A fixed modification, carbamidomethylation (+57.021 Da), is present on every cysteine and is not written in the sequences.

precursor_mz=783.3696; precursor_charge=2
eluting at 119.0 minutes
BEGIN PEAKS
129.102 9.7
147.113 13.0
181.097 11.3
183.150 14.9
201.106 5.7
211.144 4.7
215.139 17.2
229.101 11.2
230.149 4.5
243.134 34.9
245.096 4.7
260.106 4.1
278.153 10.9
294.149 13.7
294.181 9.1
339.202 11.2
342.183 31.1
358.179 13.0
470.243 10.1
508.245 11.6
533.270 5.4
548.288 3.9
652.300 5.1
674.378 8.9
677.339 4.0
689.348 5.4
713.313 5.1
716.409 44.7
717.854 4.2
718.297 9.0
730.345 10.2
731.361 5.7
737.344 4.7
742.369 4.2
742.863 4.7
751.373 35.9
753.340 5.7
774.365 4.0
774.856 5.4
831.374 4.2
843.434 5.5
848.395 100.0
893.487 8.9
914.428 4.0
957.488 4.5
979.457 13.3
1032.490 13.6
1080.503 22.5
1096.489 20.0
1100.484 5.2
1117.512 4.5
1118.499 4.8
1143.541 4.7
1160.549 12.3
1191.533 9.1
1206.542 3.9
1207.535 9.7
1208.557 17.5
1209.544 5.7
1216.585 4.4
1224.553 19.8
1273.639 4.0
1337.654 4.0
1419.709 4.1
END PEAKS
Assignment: MPIQTNQTQTEM[+15.9949]K
How sure: strong
Next best: none found
Modifications: oxidation on M12; Chemical formula: C63H108N18O24S2; Theoretical neutral mass: 1564.7225 Da; Matched intensity: 37%; Backbone bonds with an ion: 9 of 12; Order taken from the database: T5-Q7, Q9-T10
Fragment assignments:
BEGIN PEAKS
129.102 9.7 (y1-H2O)
147.113 13.0 (y1)
181.097 11.3 (none)
183.150 14.9 (none)
201.106 5.7 (a2)
211.144 4.7 (none)
215.139 17.2 (none)
229.101 11.2 (b2)
230.149 4.5 (y2-CH4SO)
243.134 34.9 (none)
245.096 4.7 (none)
260.106 4.1 (none)
278.153 10.9 (none)
294.149 13.7 (y2)
294.181 9.1 (none)
339.202 11.2 (int PIQ)
342.183 31.1 (b3)
358.179 13.0 (none)
470.243 10.1 (b4)
508.245 11.6 (none)
533.270 5.4 (none)
548.288 3.9 (none)
652.300 5.1 (y5)
674.378 8.9 (none)
677.339 4.0 (none)
689.348 5.4 (y6-CH4SO)
713.313 5.1 (none)
716.409 44.7 (none)
717.854 4.2 (y12^2)
718.297 9.0 (none)
730.345 10.2 (none)
731.361 5.7 (none)
737.344 4.7 (none)
742.369 4.2 (none)
742.863 4.7 (none)
751.373 35.9 (p-CH4SO^2)
753.340 5.7 (y6)
774.365 4.0 (p-H2O^2)
774.856 5.4 (p-NH3^2)
831.374 4.2 (none)
843.434 5.5 (none)
848.395 100.0 (none)
893.487 8.9 (none)
914.428 4.0 (b8)
957.488 4.5 (none)
979.457 13.3 (none)
1032.490 13.6 (y9-CH4SO)
1080.503 22.5 (none)
1096.489 20.0 (y9)
1100.484 5.2 (none)
1117.512 4.5 (none)
1118.499 4.8 (none)
1143.541 4.7 (b10)
1160.549 12.3 (y10-CH4SO)
1191.533 9.1 (none)
1206.542 3.9 (y10-H2O)
1207.535 9.7 (y10-NH3)
1208.557 17.5 (none)
1209.544 5.7 (none)
1216.585 4.4 (none)
1224.553 19.8 (y10)
1273.639 4.0 (y11-CH4SO)
1337.654 4.0 (y11)
1419.709 4.1 (none)
END PEAKS

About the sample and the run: The peptides come from proteins digested with trypsin.